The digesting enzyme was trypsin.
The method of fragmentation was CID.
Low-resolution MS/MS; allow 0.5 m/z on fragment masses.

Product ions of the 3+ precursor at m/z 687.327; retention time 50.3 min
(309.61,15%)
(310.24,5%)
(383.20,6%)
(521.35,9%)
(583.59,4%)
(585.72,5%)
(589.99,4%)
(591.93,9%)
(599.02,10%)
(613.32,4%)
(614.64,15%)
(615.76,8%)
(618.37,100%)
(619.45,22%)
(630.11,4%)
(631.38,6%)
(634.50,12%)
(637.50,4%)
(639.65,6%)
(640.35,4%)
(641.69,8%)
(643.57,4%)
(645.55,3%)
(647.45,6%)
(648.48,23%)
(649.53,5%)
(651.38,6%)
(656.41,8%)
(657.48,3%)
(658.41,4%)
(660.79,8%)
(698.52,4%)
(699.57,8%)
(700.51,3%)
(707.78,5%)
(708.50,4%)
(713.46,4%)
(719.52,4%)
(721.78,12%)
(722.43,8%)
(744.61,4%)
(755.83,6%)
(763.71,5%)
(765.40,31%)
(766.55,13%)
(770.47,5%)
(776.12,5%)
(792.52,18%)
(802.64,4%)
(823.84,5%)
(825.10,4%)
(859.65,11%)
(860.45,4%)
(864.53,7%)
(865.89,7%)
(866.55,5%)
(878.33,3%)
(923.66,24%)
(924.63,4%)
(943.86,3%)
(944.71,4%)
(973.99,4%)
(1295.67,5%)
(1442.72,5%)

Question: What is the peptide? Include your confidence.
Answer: {"ITDFGMC[Carbamidomethyl]KENVFPGSTTR": "99%"}

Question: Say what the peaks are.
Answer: 309.61 y6++, 521.35 y5, 599.02 b10++, 618.37 y6, 619.45 y6 isotope, 648.48 b11++, 698.52 y12++, 721.78 b12++, 765.40 y7, 766.55 y7 isotope, 770.47 b13++, 792.52 y14++, 864.53 y8, 865.89 y15++, 923.66 y16++, 973.99 y17++, 1295.67 b11, 1442.72 b12